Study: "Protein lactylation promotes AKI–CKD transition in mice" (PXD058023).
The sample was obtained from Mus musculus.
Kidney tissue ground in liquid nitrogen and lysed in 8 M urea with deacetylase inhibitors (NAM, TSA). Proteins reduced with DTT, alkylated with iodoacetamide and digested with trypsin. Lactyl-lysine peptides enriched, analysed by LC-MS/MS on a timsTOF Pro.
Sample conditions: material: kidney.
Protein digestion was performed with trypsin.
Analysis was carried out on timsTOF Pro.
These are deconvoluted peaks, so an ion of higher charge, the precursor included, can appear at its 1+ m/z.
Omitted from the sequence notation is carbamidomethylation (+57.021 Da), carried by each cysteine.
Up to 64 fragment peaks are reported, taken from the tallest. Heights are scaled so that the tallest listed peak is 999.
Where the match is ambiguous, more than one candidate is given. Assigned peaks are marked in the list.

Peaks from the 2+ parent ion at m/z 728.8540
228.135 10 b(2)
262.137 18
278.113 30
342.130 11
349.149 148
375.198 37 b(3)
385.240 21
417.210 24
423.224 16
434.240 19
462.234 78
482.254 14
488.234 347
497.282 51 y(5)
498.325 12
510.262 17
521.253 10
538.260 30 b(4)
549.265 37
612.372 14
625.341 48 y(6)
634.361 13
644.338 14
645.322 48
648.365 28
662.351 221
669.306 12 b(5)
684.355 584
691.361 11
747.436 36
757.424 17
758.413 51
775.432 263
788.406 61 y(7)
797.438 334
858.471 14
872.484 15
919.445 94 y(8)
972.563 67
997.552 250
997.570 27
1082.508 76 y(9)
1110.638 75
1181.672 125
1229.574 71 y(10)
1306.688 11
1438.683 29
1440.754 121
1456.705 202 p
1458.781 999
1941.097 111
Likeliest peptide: INFYMYQGPAPR (very likely)
Modifications: none; Calculated mass: 1455.6969 Da; Explained intensity: 14%; Cleavages seen: 6 of 11; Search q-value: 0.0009; Protein match: Ectonucleotide pyrophosphatase/phosphodiesterase family member 3 (Enpp3, Q6DYE8); Position in protein: 393-404; Observed mass: 1455.693 Da; Order not shown by the fragments: I1-N2, G8-R12